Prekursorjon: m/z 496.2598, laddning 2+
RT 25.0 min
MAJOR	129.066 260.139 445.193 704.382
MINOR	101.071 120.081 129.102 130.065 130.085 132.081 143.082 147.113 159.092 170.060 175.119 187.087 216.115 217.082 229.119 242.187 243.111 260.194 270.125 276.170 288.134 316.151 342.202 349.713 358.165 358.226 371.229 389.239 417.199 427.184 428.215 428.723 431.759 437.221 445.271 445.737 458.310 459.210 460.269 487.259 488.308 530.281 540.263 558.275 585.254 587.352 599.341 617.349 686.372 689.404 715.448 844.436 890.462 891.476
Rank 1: TWSEVEIK, confident
Modifications: none; Precursor mass error: +2.9 ppm; Share of listed intensity explained: 69%; Bonds covered: 7 of 7; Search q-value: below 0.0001; From protein: YceI family protein (Celly_2528, F0RI64); Protein positions: 200-207; Order not fixed by the main ion series: none
Fragment assignments:
ion	m/z
y1-H2O	129.102
y1-NH3	130.085
y1	147.113
Imm-W	159.092
int. SE	217.082
int. EV	229.119
y2-H2O	242.187
a2	260.139
y2	260.194
b2-H2O	270.125
b2	288.134
int. SEV	316.151
int. VEI	342.202
y3-H2O	371.229
y3	389.239
y7-NH3++	437.221
int. SEVE	445.193
y7++	445.737
y4	488.308
y5-H2O	599.341
y5	617.349
y6-H2O	686.372
y6	704.382
y7	890.462

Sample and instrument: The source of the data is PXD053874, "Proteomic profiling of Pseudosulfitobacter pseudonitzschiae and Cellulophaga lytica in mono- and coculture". Organisms in this study: Cellulophaga lytica and Pseudosulfitobacter pseudonitzschiae. Experimental condition: material: cells from agar colonies; medium: RMAR agar (1.2% agar). The proteins were cleaved with trypsin. The mass spectrometer used was Orbitrap Exploris 480, with HCD as the fragmentation method.